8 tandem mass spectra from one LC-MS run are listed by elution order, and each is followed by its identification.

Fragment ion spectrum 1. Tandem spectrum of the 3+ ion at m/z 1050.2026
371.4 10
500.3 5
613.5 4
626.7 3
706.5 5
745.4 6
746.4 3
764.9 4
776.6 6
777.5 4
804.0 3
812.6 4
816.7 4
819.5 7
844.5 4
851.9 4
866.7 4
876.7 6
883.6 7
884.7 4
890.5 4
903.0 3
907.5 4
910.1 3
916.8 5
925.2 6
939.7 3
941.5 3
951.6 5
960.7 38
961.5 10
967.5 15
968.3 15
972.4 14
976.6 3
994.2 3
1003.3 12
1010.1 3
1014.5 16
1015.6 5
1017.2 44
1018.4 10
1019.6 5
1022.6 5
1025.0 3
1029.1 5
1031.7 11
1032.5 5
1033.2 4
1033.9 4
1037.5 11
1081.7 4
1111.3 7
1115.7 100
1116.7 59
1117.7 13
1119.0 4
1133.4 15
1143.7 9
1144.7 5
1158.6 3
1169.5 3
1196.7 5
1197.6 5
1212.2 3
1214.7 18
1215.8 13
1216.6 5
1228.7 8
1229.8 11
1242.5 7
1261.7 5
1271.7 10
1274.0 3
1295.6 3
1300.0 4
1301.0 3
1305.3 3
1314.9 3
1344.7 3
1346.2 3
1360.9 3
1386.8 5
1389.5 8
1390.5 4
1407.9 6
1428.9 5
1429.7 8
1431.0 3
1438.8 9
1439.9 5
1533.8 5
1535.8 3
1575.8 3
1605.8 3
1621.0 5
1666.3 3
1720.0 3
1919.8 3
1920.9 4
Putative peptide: ALIAASVDAAMEAGDFSVEALPEIYLEVPR picked at isotope +1 - firm
PTMs: none; Calculated monoisotopic mass: 3146.5846 Da; Species: Eubacterium limosum; Order not shown by the fragments: A1-V7, D8-A9, S17-V18, E19-A20, P22-I24, P29-R30
Peak assignments: 371.4: y3, 500.3: y4, 613.5: y5, 776.6: y6, 1115.7: y9, 1228.7: y10, 1428.9: y12, 967.5: y17²⁺, 1003.3: y18²⁺, 1133.4: y20²⁺, 1261.7: y23²⁺, 812.6: b9, 883.6: b10, 1014.5: b11, 1143.7: b12, 1214.7: b13, 1271.7: b14, 1386.8: b15, 1533.8: b16, 1720.0: b18, 960.7: b20²⁺, 1017.2: b21²⁺, 1389.5: b27²⁺, 1438.8: b28²⁺, 1196.7: b13-H2O, 1429.7: b28-H2O²⁺, 884.7: b10 M+1, 1015.6: b11 M+1, 1116.7: y9 M+1, 1144.7: b12 M+1, 1197.6: b13-H2O M+1, 1215.8: b13 M+1

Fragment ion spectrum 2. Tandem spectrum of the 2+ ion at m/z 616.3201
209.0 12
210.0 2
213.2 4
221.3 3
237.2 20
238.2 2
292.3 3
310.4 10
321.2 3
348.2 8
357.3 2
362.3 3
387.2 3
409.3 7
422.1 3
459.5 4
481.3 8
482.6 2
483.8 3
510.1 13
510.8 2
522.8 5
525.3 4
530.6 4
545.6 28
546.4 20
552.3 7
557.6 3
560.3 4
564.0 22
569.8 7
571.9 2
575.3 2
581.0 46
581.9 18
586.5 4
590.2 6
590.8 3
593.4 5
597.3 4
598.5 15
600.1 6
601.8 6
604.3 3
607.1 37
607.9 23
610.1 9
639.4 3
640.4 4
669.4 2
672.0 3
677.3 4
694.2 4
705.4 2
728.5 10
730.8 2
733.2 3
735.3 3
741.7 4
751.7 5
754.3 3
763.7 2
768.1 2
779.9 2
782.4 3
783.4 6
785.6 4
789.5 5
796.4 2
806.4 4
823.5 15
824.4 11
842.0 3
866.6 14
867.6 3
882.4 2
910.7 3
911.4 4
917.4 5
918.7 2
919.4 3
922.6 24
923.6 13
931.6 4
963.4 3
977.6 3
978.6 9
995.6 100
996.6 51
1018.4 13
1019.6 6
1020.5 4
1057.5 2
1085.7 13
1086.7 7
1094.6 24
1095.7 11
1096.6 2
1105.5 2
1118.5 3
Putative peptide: HVENITQ(+0.98)VYK - good
PTMs: deamidation on Q7; Calculated monoisotopic mass: 1230.6245 Da; Precursor mass error: +1.0 ppm; Order not shown by the fragments: N4-I5, T6-Q7
Peak assignments: 310.4: y2, 409.3: y3, 639.4: y5, 866.6: y7, 995.6: y8, 1094.6: y9, 237.2: b2, 593.4: b5, 823.5: b7, 922.6: b8, 1085.7: b9, 977.6: y8-H2O, 978.6: y8-NH3, 348.2: b3-H2O, 575.3: b5-H2O, 806.4: b7-NH3, 607.1: parent-H2O²⁺, 867.6: y7 M+1, 923.6: b8 M+1, 996.6: y8 M+1, 1086.7: b9 M+1, 1095.7: y9 M+1

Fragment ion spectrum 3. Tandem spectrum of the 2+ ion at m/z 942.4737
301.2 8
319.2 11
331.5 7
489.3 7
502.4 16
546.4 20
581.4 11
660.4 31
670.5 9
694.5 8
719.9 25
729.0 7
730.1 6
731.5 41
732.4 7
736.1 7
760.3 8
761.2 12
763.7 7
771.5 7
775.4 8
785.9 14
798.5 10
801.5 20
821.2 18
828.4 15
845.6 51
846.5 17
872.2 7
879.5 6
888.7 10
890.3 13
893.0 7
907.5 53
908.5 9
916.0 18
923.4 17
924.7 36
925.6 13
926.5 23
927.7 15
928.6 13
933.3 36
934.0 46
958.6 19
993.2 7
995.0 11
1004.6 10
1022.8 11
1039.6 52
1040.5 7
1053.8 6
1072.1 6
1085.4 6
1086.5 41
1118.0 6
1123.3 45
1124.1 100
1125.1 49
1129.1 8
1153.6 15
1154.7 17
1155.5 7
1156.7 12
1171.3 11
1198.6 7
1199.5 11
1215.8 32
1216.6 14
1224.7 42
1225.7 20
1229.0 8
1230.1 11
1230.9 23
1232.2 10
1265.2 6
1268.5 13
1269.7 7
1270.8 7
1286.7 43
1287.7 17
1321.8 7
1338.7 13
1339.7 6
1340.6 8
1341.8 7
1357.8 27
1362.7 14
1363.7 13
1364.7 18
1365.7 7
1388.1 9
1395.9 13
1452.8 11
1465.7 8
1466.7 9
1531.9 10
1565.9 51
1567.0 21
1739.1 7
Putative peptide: NGIELAAEQINANGGIN(+0.98)GK - good
PTMs: deamidation on N17; Calculated monoisotopic mass: 1882.9385 Da; Precursor mass error: -3.0 ppm; Order not shown by the fragments: N1-E4, G15-I16, N17-K19
Peak assignments: 319.2: y3, 489.3: y5, 546.4: y6, 660.4: y7, 731.5: y8, 845.6: y9, 958.6: y10, 1086.5: y11, 1215.8: y12, 1286.7: y13, 1357.8: y14, 736.1: y15²⁺, 798.5: b8, 926.5: b9, 1039.6: b10, 1153.6: b11, 1224.7: b12, 1338.7: b13, 1395.9: b14, 1565.9: b16, 301.2: y3-H2O, 828.4: y9-NH3, 1198.6: y12-NH3, 581.4: b6-NH3, 1321.8: b13-NH3, 1452.8: b15 or y15-H2O, 933.3: parent-H2O²⁺, 732.4: y8 M+1, 846.5: y9 M+1, 1040.5: b10 M+1, 1225.7: b12 M+1, 1287.7: y13 M+1, 1567.0: b16 M+1

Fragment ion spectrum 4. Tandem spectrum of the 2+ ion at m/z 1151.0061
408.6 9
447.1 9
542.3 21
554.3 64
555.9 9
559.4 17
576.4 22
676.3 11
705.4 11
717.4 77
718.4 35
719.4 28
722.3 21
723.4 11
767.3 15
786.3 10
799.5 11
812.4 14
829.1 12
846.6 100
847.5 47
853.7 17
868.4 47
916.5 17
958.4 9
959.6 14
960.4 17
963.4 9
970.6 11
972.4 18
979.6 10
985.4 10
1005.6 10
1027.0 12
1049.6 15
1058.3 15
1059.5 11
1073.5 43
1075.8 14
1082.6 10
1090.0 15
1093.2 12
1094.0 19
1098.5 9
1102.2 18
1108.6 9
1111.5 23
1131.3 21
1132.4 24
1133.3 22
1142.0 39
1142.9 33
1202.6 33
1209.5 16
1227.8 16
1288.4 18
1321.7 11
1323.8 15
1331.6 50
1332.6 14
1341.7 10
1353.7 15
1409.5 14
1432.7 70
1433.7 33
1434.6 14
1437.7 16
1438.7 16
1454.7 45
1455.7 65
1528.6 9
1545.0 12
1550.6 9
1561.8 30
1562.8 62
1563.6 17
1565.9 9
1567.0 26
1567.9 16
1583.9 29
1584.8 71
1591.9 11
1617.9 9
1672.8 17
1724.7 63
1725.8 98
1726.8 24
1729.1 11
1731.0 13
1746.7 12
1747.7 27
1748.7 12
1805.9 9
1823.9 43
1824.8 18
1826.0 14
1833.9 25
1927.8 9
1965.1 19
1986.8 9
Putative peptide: GQQYVYETEENLEYSEYR picked at isotope +1 - firm
PTMs: none; Calculated monoisotopic mass: 2298.9917 Da; Order not shown by the fragments: G1-Q2, E16-R18
Peak assignments: 554.3: y4, 717.4: y5, 846.6: y6, 959.6: y7, 1073.5: y8, 1202.6: y9, 1331.6: y10, 1432.7: y11, 1561.8: y12, 1724.7: y13, 1823.9: y14, 1986.8: y15, 1058.3: y16²⁺, 576.4: b5, 868.4: b7, 1098.5: b9, 1341.7: b11, 1454.7: b12, 1583.9: b13, 1746.7: b14, 1833.9: b15, 559.4: b5-NH3, 722.3: b6-NH3, 1209.5: b10-H2O, 1437.7: b12-NH3, 1565.9: b13-H2O, 1805.9: y14-H2O or a15, 718.4: y5 M+1, 723.4: b6-NH3 M+1, 847.5: y6 M+1, 1332.6: y10 M+1, 1433.7: y11 M+1, 1438.7: b12-NH3 M+1, 1824.8: y14 M+1

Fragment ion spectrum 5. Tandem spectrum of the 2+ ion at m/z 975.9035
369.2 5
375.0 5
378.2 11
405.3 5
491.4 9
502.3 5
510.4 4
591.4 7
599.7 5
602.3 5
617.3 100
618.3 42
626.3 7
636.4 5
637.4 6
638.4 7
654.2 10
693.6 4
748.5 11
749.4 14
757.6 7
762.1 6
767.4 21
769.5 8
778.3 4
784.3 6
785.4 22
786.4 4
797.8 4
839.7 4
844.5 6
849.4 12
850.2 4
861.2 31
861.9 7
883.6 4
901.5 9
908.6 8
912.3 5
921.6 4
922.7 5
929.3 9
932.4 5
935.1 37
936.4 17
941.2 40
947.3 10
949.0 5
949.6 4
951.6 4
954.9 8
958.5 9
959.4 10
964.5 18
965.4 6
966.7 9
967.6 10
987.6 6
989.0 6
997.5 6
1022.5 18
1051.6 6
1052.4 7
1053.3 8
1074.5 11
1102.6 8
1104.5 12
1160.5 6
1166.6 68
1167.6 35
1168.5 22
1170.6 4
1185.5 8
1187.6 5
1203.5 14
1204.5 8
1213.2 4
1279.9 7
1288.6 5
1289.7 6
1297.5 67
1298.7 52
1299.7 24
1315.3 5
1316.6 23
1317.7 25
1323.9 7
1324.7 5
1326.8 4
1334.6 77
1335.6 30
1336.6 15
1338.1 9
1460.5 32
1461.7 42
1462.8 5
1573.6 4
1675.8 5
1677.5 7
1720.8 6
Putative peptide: TEFLYMN(+0.98)SDTMPDEEK - firm
PTMs: deamidation on N7; Calculated monoisotopic mass: 1949.7911 Da; Precursor mass error: +0.7 ppm; Order not shown by the fragments: T1-E2, P12-D13, E15-K16
Peak assignments: 405.3: y3, 617.3: y5, 748.5: y6, 849.4: y7, 964.5: y8, 1051.6: y9, 1166.6: y10, 1297.5: y11, 1460.5: y12, 1573.6: y13, 1720.8: y14, 861.2: y14²⁺, 378.2: b3, 491.4: b4, 654.2: b5, 785.4: b6, 987.6: b8, 1102.6: b9, 1203.5: b10, 1334.6: b11, 1675.8: b14, 502.3: y4-H2O, 947.3: y8-NH3, 636.4: b5-H2O, 767.4: b6-H2O, 883.6: b7-NH3, 1185.5: b10-H2O, 1316.6: b11-H2O, 626.3: a5, 757.6: a6, 959.4: a8, 1074.5: a9, 618.3: y5 M+1, 786.4: b6 M+1, 850.2: y7 M+1, 965.4: y8 M+1, 1167.6: y10 M+1, 1204.5: b10 M+1, 1298.7: y11 M+1, 1335.6: b11 M+1

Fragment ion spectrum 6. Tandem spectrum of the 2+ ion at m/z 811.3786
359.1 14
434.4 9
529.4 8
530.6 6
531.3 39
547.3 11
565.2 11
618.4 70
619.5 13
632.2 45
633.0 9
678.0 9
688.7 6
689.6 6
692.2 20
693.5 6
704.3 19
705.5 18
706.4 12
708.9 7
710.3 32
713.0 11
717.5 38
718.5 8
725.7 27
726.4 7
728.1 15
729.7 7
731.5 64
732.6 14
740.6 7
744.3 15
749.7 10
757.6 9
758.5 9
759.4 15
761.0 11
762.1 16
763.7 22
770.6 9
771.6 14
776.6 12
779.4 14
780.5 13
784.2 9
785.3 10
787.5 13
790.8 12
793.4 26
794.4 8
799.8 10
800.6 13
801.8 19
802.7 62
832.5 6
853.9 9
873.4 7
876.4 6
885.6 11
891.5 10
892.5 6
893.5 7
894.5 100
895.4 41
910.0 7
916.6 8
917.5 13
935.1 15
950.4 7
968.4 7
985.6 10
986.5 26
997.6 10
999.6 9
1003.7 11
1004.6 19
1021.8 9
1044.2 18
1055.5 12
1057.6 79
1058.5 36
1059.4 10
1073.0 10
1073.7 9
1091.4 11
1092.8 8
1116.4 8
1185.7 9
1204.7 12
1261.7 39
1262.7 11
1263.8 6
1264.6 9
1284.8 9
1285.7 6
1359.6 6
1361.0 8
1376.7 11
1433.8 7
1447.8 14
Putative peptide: TSGN(+0.98)GFYYLSGDIAR - good
PTMs: deamidation on N4; Calculated monoisotopic mass: 1620.7420 Da; Precursor mass error: +0.4 ppm; Species: Eubacterium limosum; Order not shown by the fragments: G3-N4, G11-A14
Peak assignments: 531.3: y5, 618.4: y6, 731.5: y7, 894.5: y8, 1057.6: y9, 529.4: y9²⁺, 1204.7: y10, 1261.7: y11, 1433.8: y13, 717.5: y13²⁺, 761.0: y14²⁺, 565.2: b6, 891.5: b8, 1004.6: b9, 1447.8: b14, 876.4: y8-H2O, 547.3: b6-H2O, 710.3: b7-H2O, 873.4: b8-H2O, 986.5: b9-H2O, 1376.7: y12 or b13, 802.7: parent-H2O²⁺, 619.5: y6 M+1, 732.6: y7 M+1, 892.5: b8 M+1, 895.4: y8 M+1, 1058.5: y9 M+1, 1262.7: y11 M+1

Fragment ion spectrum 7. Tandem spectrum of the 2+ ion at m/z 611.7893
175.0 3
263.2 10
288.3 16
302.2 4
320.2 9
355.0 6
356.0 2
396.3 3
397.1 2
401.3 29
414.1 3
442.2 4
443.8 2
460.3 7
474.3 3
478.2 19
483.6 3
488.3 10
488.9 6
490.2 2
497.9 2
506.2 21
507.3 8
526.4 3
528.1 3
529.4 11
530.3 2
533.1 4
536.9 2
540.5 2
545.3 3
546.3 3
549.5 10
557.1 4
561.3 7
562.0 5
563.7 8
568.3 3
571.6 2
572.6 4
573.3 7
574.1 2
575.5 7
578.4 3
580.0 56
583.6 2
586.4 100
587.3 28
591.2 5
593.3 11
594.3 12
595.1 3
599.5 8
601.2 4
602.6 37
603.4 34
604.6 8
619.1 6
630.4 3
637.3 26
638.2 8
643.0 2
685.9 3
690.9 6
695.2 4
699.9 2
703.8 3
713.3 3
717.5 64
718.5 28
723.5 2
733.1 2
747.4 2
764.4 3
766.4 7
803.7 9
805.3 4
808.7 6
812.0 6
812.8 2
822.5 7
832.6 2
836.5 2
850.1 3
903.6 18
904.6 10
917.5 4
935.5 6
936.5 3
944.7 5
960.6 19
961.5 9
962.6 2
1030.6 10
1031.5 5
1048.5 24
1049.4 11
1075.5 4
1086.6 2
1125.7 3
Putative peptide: M(+15.99)N(+0.98)GWMGQLIR - firm
PTMs: oxidation on M1 and deamidation on N2; Calculated monoisotopic mass: 1221.5634 Da; Precursor mass error: +0.5 ppm; Order not shown by the fragments: none
Peak assignments: 288.3: y2, 401.3: y3, 529.4: y4, 586.4: y5, 717.5: y6, 903.6: y7, 960.6: y8, 1075.5: y9, 263.2: b2, 320.2: b3, 506.2: b4, 637.3: b5, 935.5: b8, 1048.5: b9, 302.2: b3-H2O, 488.3: b4-H2O, 805.3: b7-NH3, 1030.6: b9-H2O, 478.2: a4, 602.6: parent-H2O²⁺, 507.3: b4 M+1, 530.3: y4 M+1, 587.3: y5 M+1, 638.2: b5 M+1, 718.5: y6 M+1, 904.6: y7 M+1, 936.5: b8 M+1, 961.5: y8 M+1, 1049.4: b9 M+1

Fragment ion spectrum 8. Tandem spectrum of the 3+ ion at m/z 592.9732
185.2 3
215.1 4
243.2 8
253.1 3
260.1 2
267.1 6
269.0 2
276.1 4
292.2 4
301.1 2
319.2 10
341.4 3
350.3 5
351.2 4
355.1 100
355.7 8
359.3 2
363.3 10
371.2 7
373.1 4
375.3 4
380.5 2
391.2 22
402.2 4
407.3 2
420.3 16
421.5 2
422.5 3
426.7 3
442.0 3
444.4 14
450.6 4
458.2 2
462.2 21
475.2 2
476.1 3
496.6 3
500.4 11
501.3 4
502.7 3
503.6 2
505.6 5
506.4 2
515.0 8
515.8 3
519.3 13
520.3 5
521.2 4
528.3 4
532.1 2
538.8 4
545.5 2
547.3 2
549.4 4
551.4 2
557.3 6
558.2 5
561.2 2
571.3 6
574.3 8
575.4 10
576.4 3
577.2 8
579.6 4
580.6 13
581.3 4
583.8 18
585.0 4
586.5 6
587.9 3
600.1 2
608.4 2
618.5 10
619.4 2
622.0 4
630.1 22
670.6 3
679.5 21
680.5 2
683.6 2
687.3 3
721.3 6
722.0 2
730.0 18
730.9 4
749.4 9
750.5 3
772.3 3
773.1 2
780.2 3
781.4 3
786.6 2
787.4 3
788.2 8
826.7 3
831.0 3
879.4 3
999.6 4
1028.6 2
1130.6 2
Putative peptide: KIDSNEVLEMVVTN(+0.98)GK - firm
PTMs: deamidation on N14; Calculated monoisotopic mass: 1775.8975 Da; Precursor mass error: +0.1 ppm; Order not shown by the fragments: K1-S4, N5-E6, L8-E9, N14-K16
Peak assignments: 319.2: y3, 420.3: y4, 519.3: y5, 618.5: y6, 749.4: y7, 444.4: b4, 687.3: b6, 786.6: b7, 1028.6: b9, 515.0: b9²⁺, 580.6: b10²⁺, 630.1: b11²⁺, 679.5: b12²⁺, 730.0: b13²⁺, 520.3: y5 M+1, 619.4: y6 M+1, 750.5: y7 M+1

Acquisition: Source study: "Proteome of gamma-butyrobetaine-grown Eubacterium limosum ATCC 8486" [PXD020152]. Sample source (organism): Eubacterium limosum. Cells lysed (RIPA, urea/thiourea), TCA precipitated, reduced, alkylated, trypsin digested; online 2D LC (high-pH C18 in 8 fractions, then low-pH C18) on Orbitrap Fusion, data-dependent MS/MS. Sample conditions: strain: ATCC 8486; genome: CP019962.1; material: cells; treatment: gamma-butyrobetaine as growth substrate; dose: 50 mM; medium: defined anaerobic low salt medium. Proteolytic enzyme: trypsin. What were the spectra measured on? Orbitrap Fusion. Fragment masses are of low resolution, good to about 0.5 m/z.